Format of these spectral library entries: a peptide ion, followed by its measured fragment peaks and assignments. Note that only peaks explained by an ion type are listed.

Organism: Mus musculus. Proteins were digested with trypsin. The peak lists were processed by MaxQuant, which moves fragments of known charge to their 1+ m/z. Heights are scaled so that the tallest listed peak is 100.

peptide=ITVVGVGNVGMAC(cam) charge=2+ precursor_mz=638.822
104.053 12 imm. M
133.043 19 imm. C(cam)
179.048 100 y1
187.144 7 a2
197.128 20 b2-H2O
215.140 14 b2
250.085 66 y2
256.164 7 int VVG
296.197 27 b3-H2O
314.206 7 b3
328.160 5 int GVGN
381.123 5 y3
438.148 5 y4
452.287 8 b5-H2O
470.300 7 b5
537.214 6 y5
551.350 4 b6-H2O
740.420 4 b8
Chance of being right: 99%

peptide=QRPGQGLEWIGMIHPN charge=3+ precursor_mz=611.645
101.071 8 a1
102.056 11 imm. E
110.072 44 imm. H
159.092 84 imm. W
230.114 25 y2
268.140 12 b2-NH3
283.142 7 int PGQ
285.168 15 b2
349.162 11 y3-H2O
367.173 20 y3
382.194 7 int MIH
439.211 53 int GMIH
480.259 5 y4
567.298 6 b5
607.296 8 b6-NH3
624.321 38 b6
651.291 6 y6-NH3
668.319 79 y6
709.411 21 a7
720.384 5 b7-NH3
737.410 24 b7
781.404 22 y7
838.454 18 a8
848.436 9 b8-H2O
849.424 18 b8-NH3
866.449 100 b8
967.489 12 y8
1024.530 15 a9
1035.503 12 b9-NH3
1052.528 41 b9
1165.608 7 b10
Chance of being right: 99%